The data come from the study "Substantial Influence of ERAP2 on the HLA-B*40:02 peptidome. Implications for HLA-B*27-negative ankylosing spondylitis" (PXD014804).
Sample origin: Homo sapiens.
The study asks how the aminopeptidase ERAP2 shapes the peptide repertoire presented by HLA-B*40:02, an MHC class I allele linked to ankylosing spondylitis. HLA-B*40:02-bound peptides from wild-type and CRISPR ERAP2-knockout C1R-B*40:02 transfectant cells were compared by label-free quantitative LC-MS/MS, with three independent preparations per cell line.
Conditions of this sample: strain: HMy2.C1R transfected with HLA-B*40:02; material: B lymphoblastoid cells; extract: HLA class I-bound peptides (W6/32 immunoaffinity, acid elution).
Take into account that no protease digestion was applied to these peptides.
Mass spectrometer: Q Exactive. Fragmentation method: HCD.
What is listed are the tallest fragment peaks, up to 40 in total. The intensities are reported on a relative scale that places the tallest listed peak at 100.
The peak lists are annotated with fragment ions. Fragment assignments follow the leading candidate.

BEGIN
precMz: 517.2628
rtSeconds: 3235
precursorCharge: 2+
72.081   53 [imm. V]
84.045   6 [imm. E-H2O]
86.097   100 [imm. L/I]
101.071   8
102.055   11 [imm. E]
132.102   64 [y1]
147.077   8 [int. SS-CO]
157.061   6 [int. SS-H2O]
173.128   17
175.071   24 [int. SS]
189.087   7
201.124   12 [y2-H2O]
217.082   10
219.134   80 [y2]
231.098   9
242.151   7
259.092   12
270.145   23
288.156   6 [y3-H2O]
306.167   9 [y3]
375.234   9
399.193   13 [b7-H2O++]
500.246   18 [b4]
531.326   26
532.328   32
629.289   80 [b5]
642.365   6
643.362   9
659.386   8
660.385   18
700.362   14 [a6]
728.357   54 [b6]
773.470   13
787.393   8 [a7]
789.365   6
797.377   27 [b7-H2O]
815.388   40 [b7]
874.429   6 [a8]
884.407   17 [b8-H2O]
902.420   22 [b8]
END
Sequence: RDIDEVSSL, confident
Bonds covered: 5 of 8
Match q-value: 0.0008
Protein: T-complex protein 1 subunit theta (CCT8, P50990)
Protein positions: 155-163